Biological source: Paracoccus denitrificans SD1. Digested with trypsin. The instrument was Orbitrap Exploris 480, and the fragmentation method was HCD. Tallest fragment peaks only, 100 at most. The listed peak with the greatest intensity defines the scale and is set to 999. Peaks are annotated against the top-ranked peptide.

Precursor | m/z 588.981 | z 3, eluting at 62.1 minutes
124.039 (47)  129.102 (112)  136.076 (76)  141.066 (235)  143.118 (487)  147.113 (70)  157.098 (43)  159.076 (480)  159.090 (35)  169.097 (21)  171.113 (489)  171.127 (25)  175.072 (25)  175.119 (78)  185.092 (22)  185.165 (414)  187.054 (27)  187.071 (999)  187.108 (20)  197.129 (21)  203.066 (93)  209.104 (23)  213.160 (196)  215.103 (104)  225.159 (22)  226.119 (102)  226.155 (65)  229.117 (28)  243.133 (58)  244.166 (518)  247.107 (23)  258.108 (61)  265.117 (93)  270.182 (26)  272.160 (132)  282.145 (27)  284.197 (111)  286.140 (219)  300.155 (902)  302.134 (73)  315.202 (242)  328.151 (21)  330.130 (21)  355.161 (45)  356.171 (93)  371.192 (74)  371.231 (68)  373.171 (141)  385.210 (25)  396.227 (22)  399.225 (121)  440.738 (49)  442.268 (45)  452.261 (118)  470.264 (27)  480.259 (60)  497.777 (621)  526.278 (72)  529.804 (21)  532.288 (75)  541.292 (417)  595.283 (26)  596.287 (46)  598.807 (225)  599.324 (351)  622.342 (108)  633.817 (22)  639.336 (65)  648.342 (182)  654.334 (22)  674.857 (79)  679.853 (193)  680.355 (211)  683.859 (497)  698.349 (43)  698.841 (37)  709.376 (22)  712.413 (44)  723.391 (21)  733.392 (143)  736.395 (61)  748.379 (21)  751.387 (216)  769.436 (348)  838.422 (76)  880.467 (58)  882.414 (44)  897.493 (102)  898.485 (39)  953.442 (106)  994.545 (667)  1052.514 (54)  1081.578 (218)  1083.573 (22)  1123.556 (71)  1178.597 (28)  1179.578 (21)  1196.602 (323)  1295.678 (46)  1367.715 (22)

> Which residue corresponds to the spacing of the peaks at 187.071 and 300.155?
A residue mass of 113.084, that of leucine or isoleucine (L/I), matches the observed gap of 113.084.

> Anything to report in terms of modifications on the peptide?
No modification to report.

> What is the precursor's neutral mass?
Result 1763.921 Da; calc: (m/z − 1.00728) × 3.

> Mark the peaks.
m/z 147.113: y1 +K
m/z 244.166: y2 +P
m/z 315.202: y3 +A
m/z 452.261: y4 +H
m/z 599.324: y5 +F
m/z 712.413: y6 +I
m/z 769.436: y7 +G
m/z 897.493: y8 +Q
m/z 994.545: y9 +P
m/z 497.777: y9^2+
m/z 1081.578: y10 +S
m/z 541.292: y10^2+
m/z 1196.602: y11 +D
m/z 598.807: y11^2+
m/z 1295.678: y12 +V
m/z 648.342: y12^2+
m/z 683.859: y13^2+ +A
m/z 733.392: y14^2+ +V
m/z 187.071: b2 +GE
m/z 300.155: b3 +L
m/z 399.225: b4 +V
m/z 470.264: b5 +A
m/z 129.102: y1-H2O
m/z 226.155: y2-H2O
m/z 880.467: y8-NH3
m/z 440.738: y8-NH3^2+
m/z 532.288: y10-H2O^2+
m/z 1178.597: y11-H2O
m/z 1179.578: y11-NH3
m/z 639.336: y12-H2O^2+
m/z 674.857: y13-H2O^2+
m/z 282.145: b3-H2O
m/z 159.076: a2
m/z 272.160: a3
m/z 371.231: a4
m/z 442.268: a5
m/z 143.118: int. VA-CO
m/z 157.098: int. SP-CO
m/z 169.097: int. AP
m/z 171.113: int. VA
m/z 175.072: int. DS-CO
m/z 185.092: int. SP
m/z 185.165: int. LV-CO
m/z 187.108: int. VD-CO
m/z 203.066: int. DS
m/z 209.104: int. HA
m/z 213.160: int. LV
m/z 215.103: int. VD
m/z 226.119: int. PQ
m/z 243.133: int. EL
m/z 270.182: int. VAV
m/z 284.197: int. LVA
m/z 286.140: int. AVD
m/z 302.134: int. VDS
m/z 356.171: int. FHA
m/z 373.171: int. AVDS
m/z 385.210: int. VAVD
m/z 396.227: int. PQGI
m/z 680.355: int. PQGIFH

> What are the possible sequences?
1) GELVAVDSPQGIFHAPK: 99%

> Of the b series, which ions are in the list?
b2, b3, b4 and b5.

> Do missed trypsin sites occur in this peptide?
There are none.